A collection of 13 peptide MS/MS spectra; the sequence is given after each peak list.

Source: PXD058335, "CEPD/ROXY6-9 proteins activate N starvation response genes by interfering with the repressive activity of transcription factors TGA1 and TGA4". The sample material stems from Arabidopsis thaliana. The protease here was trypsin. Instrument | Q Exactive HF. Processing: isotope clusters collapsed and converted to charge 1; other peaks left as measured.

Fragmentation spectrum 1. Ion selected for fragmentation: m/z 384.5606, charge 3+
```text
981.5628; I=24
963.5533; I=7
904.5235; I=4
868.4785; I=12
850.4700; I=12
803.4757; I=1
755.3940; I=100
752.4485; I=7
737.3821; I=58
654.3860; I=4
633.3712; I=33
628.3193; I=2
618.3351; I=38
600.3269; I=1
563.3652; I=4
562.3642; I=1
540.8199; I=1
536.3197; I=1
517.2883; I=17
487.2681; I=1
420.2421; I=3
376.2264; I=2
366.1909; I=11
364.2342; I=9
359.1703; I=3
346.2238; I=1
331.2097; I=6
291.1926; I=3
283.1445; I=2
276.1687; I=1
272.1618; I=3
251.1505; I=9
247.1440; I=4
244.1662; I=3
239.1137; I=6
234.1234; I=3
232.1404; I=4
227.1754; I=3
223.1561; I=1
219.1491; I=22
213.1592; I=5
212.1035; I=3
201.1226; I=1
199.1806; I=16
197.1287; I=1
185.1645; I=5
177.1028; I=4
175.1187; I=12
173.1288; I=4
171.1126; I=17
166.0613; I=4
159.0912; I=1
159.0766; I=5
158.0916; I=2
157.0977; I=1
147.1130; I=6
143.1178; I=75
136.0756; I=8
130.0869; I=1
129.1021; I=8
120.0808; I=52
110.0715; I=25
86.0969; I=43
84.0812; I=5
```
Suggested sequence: AVLIHTWVGR
Certainty: near certain, 99%
Next best: none in contention
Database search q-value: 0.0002
Fragment assignments: 175.1187 [y1], 232.1404 [y2], 331.2097 [y3], 517.2883 [y4], 618.3351 [y5], 755.3940 [y6], 868.4785 [y7], 981.5628 [y8], 540.8199 [y9 2+], 171.1126 [b2], 158.0916 [y1-NH3], 600.3269 [y5-H2O], 737.3821 [y6-H2O], 850.4700 [y7-H2O], 963.5533 [y8-H2O], 143.1178 [a2], 129.1021 [int VG-CO], 157.0977 [int VG], 185.1645 [int VL-CO], 199.1806 [int LI-CO], 213.1592 [int VL], 223.1561 [int IH-CO], 227.1754 [int LI], 239.1137 [int HT], 251.1505 [int IH], 364.2342 [int LIH], 86.0969 [immonium L/I], 110.0715 [immonium H], 159.0912 [immonium W]

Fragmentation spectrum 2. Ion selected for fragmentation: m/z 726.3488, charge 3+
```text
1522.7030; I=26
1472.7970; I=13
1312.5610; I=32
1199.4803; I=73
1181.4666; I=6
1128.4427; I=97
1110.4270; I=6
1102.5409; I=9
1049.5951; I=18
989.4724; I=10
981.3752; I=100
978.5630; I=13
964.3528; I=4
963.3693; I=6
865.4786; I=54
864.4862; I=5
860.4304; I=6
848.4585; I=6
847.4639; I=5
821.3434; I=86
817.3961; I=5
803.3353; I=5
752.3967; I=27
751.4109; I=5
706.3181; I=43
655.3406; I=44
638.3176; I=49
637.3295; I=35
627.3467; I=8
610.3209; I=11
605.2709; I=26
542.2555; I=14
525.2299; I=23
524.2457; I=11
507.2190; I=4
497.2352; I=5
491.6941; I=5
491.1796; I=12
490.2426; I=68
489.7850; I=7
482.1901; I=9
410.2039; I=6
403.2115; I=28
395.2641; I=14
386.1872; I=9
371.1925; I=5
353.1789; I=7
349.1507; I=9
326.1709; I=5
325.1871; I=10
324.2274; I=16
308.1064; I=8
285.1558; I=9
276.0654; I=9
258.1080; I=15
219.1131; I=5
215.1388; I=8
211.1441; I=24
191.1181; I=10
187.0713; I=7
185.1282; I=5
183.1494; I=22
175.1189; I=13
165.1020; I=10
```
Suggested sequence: EGALGNIPIIAFC(cam)DTDSPMR
Certainty: near certain, 99%
Next best: none in contention
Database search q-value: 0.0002
Fragment assignments: 175.1189 [y1], 403.2115 [y3], 490.2426 [y4], 605.2709 [y5], 706.3181 [y6], 821.3434 [y7], 981.3752 [y8], 1128.4427 [y9], 1199.4803 [y10], 1312.5610 [y11], 1522.7030 [y13], 187.0713 [b2], 258.1080 [b3], 371.1925 [b4], 542.2555 [b6], 655.3406 [b7], 752.3967 [b8], 865.4786 [b9], 978.5630 [b10], 1049.5951 [b11], 386.1872 [y3-NH3], 803.3353 [y7-H2O], 963.3693 [y8-H2O], 964.3528 [y8-NH3], 482.1901 [y8-H2O 2+], 1110.4270 [y9-H2O], 1181.4666 [y10-H2O], 353.1789 [b4-H2O], 410.2039 [b5-H2O], 524.2457 [b6-H2O], 525.2299 [b6-NH3], 637.3295 [b7-H2O], 638.3176 [b7-NH3], 847.4639 [b9-H2O], 848.4585 [b9-NH3], 627.3467 [a7], 183.1494 [int IP-CO], 185.1282 [int AL], 191.1181 [int AF-CO], 211.1441 [int IP], 219.1131 [int AF], 276.0654 [int C(cam)D], 285.1558 [int LGN], 308.1064 [int FC(cam)], 324.2274 [int IPI], 325.1871 [int NIP], 395.2641 [int PIIA]

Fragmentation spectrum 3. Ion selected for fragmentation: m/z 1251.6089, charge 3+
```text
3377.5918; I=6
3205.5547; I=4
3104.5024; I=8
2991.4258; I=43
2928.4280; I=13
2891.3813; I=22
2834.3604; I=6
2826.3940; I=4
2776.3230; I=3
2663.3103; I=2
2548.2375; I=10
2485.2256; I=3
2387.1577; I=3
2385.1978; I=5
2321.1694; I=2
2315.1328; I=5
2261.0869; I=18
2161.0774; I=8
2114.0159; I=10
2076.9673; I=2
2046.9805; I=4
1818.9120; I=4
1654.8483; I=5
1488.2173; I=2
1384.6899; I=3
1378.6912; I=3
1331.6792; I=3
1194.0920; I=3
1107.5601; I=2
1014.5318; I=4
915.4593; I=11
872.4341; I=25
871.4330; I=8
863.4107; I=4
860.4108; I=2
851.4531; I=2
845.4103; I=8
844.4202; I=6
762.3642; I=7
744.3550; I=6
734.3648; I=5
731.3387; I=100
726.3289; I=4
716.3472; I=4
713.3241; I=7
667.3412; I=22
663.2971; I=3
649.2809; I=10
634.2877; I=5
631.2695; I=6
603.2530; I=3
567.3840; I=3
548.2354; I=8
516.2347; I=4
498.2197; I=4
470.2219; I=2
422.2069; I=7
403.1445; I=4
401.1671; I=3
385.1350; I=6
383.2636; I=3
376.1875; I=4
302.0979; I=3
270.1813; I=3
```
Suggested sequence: FVEGDTITGGDLYATVFENTLMNHLVALPPDAM(ox)GK
Certainty: very likely, 90%
Next best: none in contention
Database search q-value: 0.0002 | From protein: V-type proton ATPase catalytic subunit A (VHA-A, O23654) | Protein's organism: Arabidopsis thaliana
Fragment assignments: 422.2069 [y4], 634.2877 [y6], 731.3387 [y7], 844.4202 [y8], 915.4593 [y9], 1014.5318 [y10], 1378.6912 [y13], 2114.0159 [y19], 2385.1978 [y22], 2548.2375 [y23], 2776.3230 [y25], 2991.4258 [y28], 3104.5024 [y29], 3205.5547 [y30], 3377.5918 [y32], 376.1875 [b3], 548.2354 [b5], 649.2809 [b6], 762.3642 [b7], 863.4107 [b8], 667.3412 [y7-CH4SO], 713.3241 [y7-H2O], 851.4531 [y9-CH4SO], 2826.3940 [y27-CH4SO], 631.2695 [b6-H2O], 744.3550 [b7-H2O], 845.4103 [b8-H2O], 2891.3813 [b27-H2O], 734.3648 [a7], 302.0979 [int EGD], 401.1671 [int VEGD], 403.1445 [int EGDT]

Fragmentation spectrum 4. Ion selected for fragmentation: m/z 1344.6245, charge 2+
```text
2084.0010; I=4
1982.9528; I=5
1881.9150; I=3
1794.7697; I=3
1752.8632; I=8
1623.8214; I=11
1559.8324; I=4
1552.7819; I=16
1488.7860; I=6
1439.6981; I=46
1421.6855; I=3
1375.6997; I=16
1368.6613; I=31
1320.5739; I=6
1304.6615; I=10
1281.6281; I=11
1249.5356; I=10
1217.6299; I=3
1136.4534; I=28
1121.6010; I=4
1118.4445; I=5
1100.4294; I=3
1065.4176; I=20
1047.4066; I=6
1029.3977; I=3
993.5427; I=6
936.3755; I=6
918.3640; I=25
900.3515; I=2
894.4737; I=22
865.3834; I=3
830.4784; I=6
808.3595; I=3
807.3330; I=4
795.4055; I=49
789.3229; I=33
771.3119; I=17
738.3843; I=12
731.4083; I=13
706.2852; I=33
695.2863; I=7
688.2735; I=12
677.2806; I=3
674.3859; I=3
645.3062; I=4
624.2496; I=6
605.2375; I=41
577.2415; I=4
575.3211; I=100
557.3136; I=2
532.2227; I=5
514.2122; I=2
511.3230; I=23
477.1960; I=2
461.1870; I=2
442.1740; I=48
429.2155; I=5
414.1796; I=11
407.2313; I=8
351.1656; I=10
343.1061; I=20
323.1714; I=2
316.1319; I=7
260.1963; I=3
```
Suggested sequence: (pyro)-QAC(cam)VYTTEEAIASC(cam)QVVGYPAM(ox)IK
Certainty: near certain, 99%
Next best: none in contention
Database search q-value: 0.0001
Fragment assignments: 260.1963 [y2], 407.2313 [y3], 575.3211 [y5], 738.3843 [y6], 795.4055 [y7], 894.4737 [y8], 993.5427 [y9], 1121.6010 [y10], 1281.6281 [y11], 1368.6613 [y12], 1439.6981 [y13], 1552.7819 [y14], 1623.8214 [y15], 1752.8632 [y16], 1881.9150 [y17], 1982.9528 [y18], 2084.0010 [y19], 343.1061 [b3], 442.1740 [b4], 605.2375 [b5], 706.2852 [b6], 807.3330 [b7], 936.3755 [b8], 1065.4176 [b9], 1136.4534 [b10], 1249.5356 [b11], 1320.5739 [b12], 1794.7697 [b16], 511.3230 [y5-CH4SO], 674.3859 [y6-CH4SO], 731.4083 [y7-CH4SO], 830.4784 [y8-CH4SO], 1217.6299 [y11-CH4SO], 1304.6615 [y12-CH4SO], 1375.6997 [y13-CH4SO], 1421.6855 [y13-H2O], 1488.7860 [y14-CH4SO], 1559.8324 [y15-CH4SO], 688.2735 [b6-H2O], 789.3229 [b7-H2O], 918.3640 [b8-H2O], 1047.4066 [b9-H2O], 1118.4445 [b10-H2O], 414.1796 [a4], 577.2415 [a5], 316.1319 [int PAM(ox)], 429.2155 [int PAM(ox)I], 461.1870 [int TTEE]

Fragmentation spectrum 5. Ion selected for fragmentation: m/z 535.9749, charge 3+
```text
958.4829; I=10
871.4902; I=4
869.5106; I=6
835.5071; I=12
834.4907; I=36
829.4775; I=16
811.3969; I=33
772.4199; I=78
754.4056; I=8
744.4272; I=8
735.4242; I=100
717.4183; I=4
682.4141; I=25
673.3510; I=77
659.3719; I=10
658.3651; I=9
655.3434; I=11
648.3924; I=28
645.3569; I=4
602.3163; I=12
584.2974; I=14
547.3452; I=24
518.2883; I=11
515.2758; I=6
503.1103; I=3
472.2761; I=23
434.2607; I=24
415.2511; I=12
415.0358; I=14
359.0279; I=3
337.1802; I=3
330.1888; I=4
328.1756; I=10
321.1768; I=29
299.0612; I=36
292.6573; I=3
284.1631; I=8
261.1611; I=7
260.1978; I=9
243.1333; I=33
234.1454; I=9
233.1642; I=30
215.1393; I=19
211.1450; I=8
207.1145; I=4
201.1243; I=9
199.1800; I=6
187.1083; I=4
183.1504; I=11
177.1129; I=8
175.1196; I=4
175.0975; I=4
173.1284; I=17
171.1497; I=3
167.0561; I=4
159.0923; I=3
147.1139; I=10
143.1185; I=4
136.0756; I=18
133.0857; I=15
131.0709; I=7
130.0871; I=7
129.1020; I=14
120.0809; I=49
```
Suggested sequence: KTDGISAVVSTLLSSK
Certainty: near certain, 99%
Next best: none in contention
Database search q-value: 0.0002
Fragment assignments: 147.1139 [y1], 234.1454 [y2], 321.1768 [y3], 434.2607 [y4], 547.3452 [y5], 648.3924 [y6], 735.4242 [y7], 834.4907 [y8], 602.3163 [b6], 673.3510 [b7], 337.1802 [b7 2+], 772.4199 [b8], 871.4902 [b9], 129.1020 [y1-H2O], 130.0871 [y1-NH3], 717.4183 [y7-H2O], 584.2974 [b6-H2O], 292.6573 [b6-H2O 2+], 655.3434 [b7-H2O], 328.1756 [b7-H2O 2+], 754.4056 [b8-H2O], 645.3569 [a7], 744.4272 [a8], 173.1284 [int IS-CO], 187.1083 [int VS], 201.1243 [int IS], 215.1393 [int TL]

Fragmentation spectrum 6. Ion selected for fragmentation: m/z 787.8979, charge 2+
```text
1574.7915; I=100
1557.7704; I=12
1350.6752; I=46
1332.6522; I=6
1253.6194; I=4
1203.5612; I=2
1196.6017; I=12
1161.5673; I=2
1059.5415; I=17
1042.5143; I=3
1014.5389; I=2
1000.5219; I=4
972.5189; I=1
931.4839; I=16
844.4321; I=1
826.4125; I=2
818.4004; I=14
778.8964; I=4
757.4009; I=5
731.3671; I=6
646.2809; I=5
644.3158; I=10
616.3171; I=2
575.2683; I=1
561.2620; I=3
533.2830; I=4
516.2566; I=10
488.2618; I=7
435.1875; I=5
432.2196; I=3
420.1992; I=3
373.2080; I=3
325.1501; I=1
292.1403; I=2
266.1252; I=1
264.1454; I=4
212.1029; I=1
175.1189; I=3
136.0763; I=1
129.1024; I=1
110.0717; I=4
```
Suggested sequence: (pyro)-QLPGHQLSGIEQER
Certainty: near certain, 99%
Next best: none in contention
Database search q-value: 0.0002
Fragment assignments: 175.1189 [y1], 432.2196 [y3], 561.2620 [y4], 731.3671 [y6], 818.4004 [y7], 931.4839 [y8], 1059.5415 [y9], 1196.6017 [y10], 1253.6194 [y11], 1350.6752 [y12], 516.2566 [b5], 644.3158 [b6], 757.4009 [b7], 844.4321 [b8], 1014.5389 [b10], 1042.5143 [y9-NH3], 826.4125 [b8-H2O], 488.2618 [a5], 616.3171 [a6], 778.8964 [precursor-H2O 2+], 1574.7915 [precursor], 266.1252 [int HQ], 292.1403 [int PGH], 420.1992 [int PGHQ], 533.2830 [int PGHQL], 110.0717 [immonium H]

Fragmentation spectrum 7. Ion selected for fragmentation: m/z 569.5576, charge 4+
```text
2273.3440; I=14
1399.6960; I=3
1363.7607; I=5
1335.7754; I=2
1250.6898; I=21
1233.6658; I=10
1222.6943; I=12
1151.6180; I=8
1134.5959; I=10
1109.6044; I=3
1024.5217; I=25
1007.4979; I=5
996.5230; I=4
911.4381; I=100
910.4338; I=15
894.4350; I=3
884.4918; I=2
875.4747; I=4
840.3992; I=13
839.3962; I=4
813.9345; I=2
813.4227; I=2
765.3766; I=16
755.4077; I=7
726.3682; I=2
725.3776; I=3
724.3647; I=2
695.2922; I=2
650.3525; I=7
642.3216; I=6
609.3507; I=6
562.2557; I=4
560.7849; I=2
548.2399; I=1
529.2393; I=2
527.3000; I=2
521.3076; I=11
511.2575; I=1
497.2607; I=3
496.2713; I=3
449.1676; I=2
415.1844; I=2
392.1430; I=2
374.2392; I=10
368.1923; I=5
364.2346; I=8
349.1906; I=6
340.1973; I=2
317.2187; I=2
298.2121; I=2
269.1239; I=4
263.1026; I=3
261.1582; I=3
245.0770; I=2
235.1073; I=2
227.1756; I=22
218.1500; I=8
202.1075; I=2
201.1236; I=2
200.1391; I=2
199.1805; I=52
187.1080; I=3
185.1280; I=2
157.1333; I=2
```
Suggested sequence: IIHYDLKPGNVLFDEFGVAK
Certainty: near certain, 99%
Next best: none in contention
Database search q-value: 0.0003
Fragment assignments: 218.1500 [y2], 317.2187 [y3], 374.2392 [y4], 521.3076 [y5], 261.1582 [y5 2+], 650.3525 [y6], 765.3766 [y7], 227.1756 [b2], 364.2346 [b3], 527.3000 [b4], 642.3216 [b5], 755.4077 [b6], 1151.6180 [b10], 1250.6898 [b11], 1363.7607 [b12], 200.1391 [y2-H2O], 201.1236 [y2-NH3], 894.4350 [y8-H2O], 1134.5959 [b10-NH3], 1233.6658 [b11-NH3], 199.1805 [a2], 1222.6943 [a11], 1335.7754 [a12], 235.1073 [int FD-CO], 245.0770 [int DE], 263.1026 [int FD], 269.1239 [int PGN], 368.1923 [int PGNV], 392.1430 [int FDE], 449.1676 [int DEFG], 529.2393 [int IHYD]

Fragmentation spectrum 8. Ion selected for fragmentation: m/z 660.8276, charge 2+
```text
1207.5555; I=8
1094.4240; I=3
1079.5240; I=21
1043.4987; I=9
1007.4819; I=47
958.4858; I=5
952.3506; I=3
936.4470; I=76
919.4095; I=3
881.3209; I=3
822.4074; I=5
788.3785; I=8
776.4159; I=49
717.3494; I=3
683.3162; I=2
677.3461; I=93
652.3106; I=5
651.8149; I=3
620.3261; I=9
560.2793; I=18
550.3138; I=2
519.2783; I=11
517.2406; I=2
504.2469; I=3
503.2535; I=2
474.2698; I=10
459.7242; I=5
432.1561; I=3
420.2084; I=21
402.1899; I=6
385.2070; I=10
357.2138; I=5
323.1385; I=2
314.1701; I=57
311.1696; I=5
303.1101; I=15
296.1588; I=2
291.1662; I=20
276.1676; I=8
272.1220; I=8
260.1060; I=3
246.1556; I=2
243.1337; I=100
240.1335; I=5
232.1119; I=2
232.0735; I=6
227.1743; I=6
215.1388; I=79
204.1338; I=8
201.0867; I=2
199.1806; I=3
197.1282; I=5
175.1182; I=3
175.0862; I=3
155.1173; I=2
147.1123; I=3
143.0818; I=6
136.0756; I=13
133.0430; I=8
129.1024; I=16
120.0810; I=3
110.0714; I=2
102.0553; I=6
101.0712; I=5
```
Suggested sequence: LEAAC(cam)VGTVESGK
Certainty: near certain, 99%
Next best: none in contention
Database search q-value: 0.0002
Fragment assignments: 147.1123 [y1], 204.1338 [y2], 291.1662 [y3], 420.2084 [y4], 519.2783 [y5], 620.3261 [y6], 677.3461 [y7], 776.4159 [y8], 936.4470 [y9], 1007.4819 [y10], 504.2469 [y10 2+], 1207.5555 [y12], 243.1337 [b2], 314.1701 [b3], 385.2070 [b4], 129.1024 [y1-H2O], 919.4095 [y9-NH3], 459.7242 [y9-H2O 2+], 296.1588 [b3-H2O], 683.3162 [b7-H2O], 215.1388 [a2], 357.2138 [a4], 651.8149 [precursor-H2O 2+], 652.3106 [precursor-NH3 2+], 143.0818 [int AA], 201.0867 [int EA], 232.0735 [int AC(cam)], 232.1119 [int C(cam)V-CO], 260.1060 [int C(cam)V], 272.1220 [int EAA], 303.1101 [int AAC(cam)], 432.1561 [int EAAC(cam)], 102.0553 [immonium E], 133.0430 [immonium C(cam)]

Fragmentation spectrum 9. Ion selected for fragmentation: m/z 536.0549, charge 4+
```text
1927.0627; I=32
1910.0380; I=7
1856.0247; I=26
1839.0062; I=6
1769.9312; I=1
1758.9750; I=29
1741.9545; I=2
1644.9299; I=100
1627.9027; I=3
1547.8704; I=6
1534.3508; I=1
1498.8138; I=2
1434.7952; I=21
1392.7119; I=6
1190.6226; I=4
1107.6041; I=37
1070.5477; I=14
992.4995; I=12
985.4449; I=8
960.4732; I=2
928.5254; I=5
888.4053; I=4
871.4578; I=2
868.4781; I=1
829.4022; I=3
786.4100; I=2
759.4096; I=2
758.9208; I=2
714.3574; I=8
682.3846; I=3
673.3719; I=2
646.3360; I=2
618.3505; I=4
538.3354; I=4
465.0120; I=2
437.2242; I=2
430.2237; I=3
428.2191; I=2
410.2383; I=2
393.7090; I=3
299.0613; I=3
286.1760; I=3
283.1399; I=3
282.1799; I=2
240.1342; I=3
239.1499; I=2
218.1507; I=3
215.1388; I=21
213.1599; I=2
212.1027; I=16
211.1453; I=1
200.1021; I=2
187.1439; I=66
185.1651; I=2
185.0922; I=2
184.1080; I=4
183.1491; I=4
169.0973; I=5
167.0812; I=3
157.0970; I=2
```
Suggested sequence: TIAPNPIAQKPAAYRPPHAK
Certainty: near certain, 99%
Next best: none in contention
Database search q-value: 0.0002
Fragment assignments: 218.1507 [y2], 868.4781 [y7], 1107.6041 [y10], 618.3505 [y11 2+], 682.3846 [y12 2+], 1434.7952 [y13], 1547.8704 [y14], 1644.9299 [y15], 1758.9750 [y16], 1856.0247 [y17], 928.5254 [y17 2+], 1927.0627 [y18], 215.1388 [b2], 286.1760 [b3], 1627.9027 [y15-NH3], 1741.9545 [y16-NH3], 1839.0062 [y17-NH3], 1910.0380 [y18-NH3], 187.1439 [a2], 169.0973 [int AP], 183.1491 [int PI-CO], 184.1080 [int PN-CO], 200.1021 [int AQ], 211.1453 [int PI], 212.1027 [int PN], 240.1342 [int PAA], 282.1799 [int IAP], 283.1399 [int APN], 410.2383 [int PIAQ], 538.3354 [int PIAQK]

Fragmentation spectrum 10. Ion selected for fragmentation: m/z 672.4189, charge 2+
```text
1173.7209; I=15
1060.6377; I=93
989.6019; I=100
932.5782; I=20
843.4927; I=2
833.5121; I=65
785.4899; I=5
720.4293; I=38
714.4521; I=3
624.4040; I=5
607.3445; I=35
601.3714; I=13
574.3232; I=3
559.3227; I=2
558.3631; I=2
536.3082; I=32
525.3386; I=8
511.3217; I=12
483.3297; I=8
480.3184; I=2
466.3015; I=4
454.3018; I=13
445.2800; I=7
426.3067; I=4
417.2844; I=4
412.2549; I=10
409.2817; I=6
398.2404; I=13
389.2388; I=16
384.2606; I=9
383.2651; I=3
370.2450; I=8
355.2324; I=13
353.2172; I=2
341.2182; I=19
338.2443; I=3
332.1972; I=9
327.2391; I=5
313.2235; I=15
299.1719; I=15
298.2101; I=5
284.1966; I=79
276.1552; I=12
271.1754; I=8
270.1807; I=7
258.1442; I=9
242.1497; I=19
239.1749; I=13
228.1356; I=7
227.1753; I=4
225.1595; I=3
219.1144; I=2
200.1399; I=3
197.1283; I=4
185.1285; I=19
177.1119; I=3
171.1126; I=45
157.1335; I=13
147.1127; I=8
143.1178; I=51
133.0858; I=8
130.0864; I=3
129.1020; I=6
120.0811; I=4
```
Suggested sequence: GIIAGVILAFLEK
Certainty: near certain, 99%
Next best: none in contention
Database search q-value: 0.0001
Fragment assignments: 147.1127 [y1], 276.1552 [y2], 389.2388 [y3], 536.3082 [y4], 607.3445 [y5], 720.4293 [y6], 833.5121 [y7], 932.5782 [y8], 989.6019 [y9], 1060.6377 [y10], 1173.7209 [y11], 171.1126 [b2], 284.1966 [b3], 355.2324 [b4], 412.2549 [b5], 511.3217 [b6], 624.4040 [b7], 129.1020 [y1-H2O], 130.0864 [y1-NH3], 258.1442 [y2-H2O], 143.1178 [a2], 327.2391 [a4], 384.2606 [a5], 483.3297 [a6], 157.1335 [int IA-CO], 185.1285 [int IA], 219.1144 [int AF], 227.1753 [int II], 228.1356 [int AGV], 242.1497 [int IAG], 270.1807 [int GVI], 298.2101 [int IIA], 332.1972 [int LAF], 341.2182 [int IAGV], 383.2651 [int GVIL], 445.2800 [int ILAF], 120.0811 [immonium F]

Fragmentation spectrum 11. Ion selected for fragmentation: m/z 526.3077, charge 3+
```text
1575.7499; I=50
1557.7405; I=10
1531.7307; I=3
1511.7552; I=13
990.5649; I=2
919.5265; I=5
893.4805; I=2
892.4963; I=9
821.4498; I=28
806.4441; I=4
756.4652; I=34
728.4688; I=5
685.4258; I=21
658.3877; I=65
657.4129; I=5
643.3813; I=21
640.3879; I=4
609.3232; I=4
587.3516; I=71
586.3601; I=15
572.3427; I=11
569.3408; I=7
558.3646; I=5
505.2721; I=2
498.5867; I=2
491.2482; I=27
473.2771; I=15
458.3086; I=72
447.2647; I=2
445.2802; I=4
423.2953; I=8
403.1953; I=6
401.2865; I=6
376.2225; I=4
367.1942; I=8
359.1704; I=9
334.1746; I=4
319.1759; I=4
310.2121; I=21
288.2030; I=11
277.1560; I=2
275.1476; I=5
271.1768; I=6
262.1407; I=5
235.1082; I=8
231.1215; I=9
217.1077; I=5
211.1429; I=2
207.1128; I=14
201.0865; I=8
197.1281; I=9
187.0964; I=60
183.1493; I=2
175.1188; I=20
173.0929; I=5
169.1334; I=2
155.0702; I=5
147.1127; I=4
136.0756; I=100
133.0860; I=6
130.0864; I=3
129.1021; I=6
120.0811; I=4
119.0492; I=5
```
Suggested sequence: LPVLYVAYAEGLIR
Certainty: near certain, 99%
Next best: none in contention
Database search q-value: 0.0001
Fragment assignments: 175.1188 [y1], 288.2030 [y2], 401.2865 [y3], 458.3086 [y4], 587.3516 [y5], 658.3877 [y6], 821.4498 [y7], 892.4963 [y8], 211.1429 [b2], 310.2121 [b3], 423.2953 [b4], 586.3601 [b5], 685.4258 [b6], 756.4652 [b7], 919.5265 [b8], 990.5649 [b9], 271.1768 [y2-NH3], 569.3408 [y5-H2O], 183.1493 [a2], 558.3646 [a5], 728.4688 [a7], 169.1334 [int PV-CO], 173.0929 [int AE-CO], 197.1281 [int PV], 201.0865 [int AE], 207.1128 [int AY-CO], 235.1082 [int AY], 277.1560 [int LY], 334.1746 [int YVA], 376.2225 [int VLY], 473.2771 [int PVLY], 572.3427 [int PVLYV], 643.3813 [int PVLYVA], 136.0756 [immonium Y]

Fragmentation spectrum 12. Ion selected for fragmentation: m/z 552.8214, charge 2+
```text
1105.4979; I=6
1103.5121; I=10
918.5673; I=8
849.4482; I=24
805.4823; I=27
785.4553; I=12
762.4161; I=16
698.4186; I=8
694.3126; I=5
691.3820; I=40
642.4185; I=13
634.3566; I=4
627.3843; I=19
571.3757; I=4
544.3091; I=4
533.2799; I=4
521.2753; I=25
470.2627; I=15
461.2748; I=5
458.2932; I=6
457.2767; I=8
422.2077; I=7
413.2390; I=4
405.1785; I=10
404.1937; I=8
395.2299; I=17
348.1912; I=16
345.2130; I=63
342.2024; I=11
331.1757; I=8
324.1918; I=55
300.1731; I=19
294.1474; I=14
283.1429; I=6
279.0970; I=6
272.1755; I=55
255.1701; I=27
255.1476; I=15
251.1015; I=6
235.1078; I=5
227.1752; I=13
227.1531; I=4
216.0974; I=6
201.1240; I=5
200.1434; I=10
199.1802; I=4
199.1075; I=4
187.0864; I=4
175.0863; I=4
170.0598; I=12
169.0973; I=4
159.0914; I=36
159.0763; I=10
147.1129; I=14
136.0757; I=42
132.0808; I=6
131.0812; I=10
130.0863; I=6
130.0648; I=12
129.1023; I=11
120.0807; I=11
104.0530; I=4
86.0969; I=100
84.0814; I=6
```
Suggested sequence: WLYALIPTK
Certainty: near certain, 99%
Next best: none in contention
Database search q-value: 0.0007
Fragment assignments: 147.1129 [y1], 345.2130 [y3], 458.2932 [y4], 571.3757 [y5], 642.4185 [y6], 805.4823 [y7], 918.5673 [y8], 300.1731 [b2], 129.1023 [y1-H2O], 130.0863 [y1-NH3], 272.1755 [a2], 544.3091 [precursor-NH3 2+], 199.1075 [int PT], 199.1802 [int LI-CO], 227.1752 [int LI], 235.1078 [int YA], 348.1912 [int LYA], 461.2748 [int LYAL], 84.0814 [immonium K-NH3], 86.0969 [immonium L/I], 136.0757 [immonium Y], 159.0914 [immonium W]

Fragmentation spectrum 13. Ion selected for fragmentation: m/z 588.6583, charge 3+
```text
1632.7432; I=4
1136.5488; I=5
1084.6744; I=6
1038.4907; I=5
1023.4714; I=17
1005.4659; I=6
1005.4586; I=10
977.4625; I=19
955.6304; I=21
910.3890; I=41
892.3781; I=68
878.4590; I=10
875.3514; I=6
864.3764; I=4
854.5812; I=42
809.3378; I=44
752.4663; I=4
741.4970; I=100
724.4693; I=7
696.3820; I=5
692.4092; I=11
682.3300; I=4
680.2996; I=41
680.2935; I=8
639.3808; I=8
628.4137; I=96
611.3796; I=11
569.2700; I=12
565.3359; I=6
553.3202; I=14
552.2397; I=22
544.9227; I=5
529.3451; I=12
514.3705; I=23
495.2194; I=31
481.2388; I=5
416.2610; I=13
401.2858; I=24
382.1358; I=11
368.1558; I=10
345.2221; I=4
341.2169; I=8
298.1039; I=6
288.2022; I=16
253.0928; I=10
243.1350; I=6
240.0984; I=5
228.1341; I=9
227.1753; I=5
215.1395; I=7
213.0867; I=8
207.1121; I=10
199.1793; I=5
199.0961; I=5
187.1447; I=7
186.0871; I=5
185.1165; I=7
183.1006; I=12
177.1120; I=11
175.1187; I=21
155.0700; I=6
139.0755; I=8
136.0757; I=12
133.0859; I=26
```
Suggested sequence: HDELGQETLLNLLLR
Certainty: near certain, 99%
Next best: none in contention
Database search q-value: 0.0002
Fragment assignments: 175.1187 [y1], 288.2022 [y2], 401.2858 [y3], 514.3705 [y4], 628.4137 [y5], 741.4970 [y6], 854.5812 [y7], 955.6304 [y8], 1084.6744 [y9], 253.0928 [b2], 382.1358 [b3], 495.2194 [b4], 552.2397 [b5], 680.2996 [b6], 809.3378 [b7], 910.3890 [b8], 1023.4714 [b9], 1136.5488 [b10], 724.4693 [y6-NH3], 892.3781 [b8-H2O], 1005.4659 [b9-H2O], 186.0871 [int GQ], 187.1447 [int TL-CO], 199.1793 [int LL-CO], 215.1395 [int TL], 227.1753 [int LL], 228.1341 [int LN], 243.1350 [int EL], 341.2169 [int LLN]